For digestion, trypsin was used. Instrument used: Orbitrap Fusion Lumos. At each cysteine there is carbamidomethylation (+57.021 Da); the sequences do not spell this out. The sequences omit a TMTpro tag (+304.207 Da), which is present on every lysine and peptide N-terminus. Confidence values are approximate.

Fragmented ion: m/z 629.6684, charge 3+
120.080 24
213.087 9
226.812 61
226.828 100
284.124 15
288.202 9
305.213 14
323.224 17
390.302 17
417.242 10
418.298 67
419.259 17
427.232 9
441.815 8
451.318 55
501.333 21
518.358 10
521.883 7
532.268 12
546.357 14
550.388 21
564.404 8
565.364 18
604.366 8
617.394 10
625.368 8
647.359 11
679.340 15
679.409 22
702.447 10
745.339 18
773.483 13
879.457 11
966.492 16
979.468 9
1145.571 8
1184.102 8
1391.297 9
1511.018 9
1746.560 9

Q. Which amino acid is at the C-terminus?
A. R, that is, arginine.

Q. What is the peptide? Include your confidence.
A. LFNQNSSLFDEIR (99%)

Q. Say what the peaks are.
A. 288.202 [y2]; 417.242 [y3]; 532.268 [y4]; 679.340 [y5]; 879.457 [y7]; 966.492 [y8]; 418.298 [b1]; 565.364 [b2]; 679.409 [b3]; 390.302 [a1]; 120.080 [imm(F)]; 305.213 [tag ion]